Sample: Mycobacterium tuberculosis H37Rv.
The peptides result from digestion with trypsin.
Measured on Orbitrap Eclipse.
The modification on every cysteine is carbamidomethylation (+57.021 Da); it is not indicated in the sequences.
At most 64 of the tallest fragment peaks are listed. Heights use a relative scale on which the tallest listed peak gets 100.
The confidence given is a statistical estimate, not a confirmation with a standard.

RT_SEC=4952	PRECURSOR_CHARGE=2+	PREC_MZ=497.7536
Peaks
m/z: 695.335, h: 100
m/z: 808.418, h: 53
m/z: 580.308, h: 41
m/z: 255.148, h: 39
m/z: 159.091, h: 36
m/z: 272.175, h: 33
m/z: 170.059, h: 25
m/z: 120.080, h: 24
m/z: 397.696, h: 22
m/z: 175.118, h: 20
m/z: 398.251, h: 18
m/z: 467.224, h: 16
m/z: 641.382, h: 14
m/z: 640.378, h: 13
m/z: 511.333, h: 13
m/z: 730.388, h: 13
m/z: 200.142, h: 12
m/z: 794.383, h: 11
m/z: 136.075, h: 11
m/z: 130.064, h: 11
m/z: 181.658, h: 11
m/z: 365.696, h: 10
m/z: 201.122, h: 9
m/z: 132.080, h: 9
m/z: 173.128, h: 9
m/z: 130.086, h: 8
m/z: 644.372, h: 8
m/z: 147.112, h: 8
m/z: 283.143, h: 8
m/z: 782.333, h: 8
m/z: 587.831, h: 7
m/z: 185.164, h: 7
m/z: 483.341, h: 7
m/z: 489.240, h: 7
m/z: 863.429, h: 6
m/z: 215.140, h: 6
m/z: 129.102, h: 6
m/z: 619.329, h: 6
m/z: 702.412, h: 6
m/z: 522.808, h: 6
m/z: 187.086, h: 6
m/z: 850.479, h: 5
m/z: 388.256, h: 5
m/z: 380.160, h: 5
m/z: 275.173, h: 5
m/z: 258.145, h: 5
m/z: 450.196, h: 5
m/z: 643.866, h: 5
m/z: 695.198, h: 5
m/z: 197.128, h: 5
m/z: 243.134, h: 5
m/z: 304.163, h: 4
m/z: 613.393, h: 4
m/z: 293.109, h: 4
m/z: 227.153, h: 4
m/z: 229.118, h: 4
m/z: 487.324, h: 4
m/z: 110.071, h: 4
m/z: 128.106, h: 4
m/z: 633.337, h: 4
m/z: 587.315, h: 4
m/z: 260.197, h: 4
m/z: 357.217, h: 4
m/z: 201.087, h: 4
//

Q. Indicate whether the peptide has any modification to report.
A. No, nothing to report.

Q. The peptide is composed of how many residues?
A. Residue count: 7.

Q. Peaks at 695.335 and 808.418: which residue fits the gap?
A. They sit 113.083 apart, and that matches leucine or isoleucine (L/I) (residue mass 113.084).

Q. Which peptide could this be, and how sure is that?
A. WLDLYER 99%

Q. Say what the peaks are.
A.
- 175.118: y1
- 304.163: y2
- 467.224: y3
- 580.308: y4
- 695.335: y5
- 808.418: y6
- 450.196: y3-NH3
- 272.175: a2
- 489.240: p-NH3 2+
- 201.122: int LD-CO
- 229.118: int LD
- 136.075: imm. Y
- 159.091: imm. W
Apparently also in the isolation window: RLQIEFSQVIQK (3+, m/z 496.96): y1 147.112, y2 275.173, y3 388.256, b3 398.251, y4 487.324, b4 511.333, b5 640.378, y6 702.412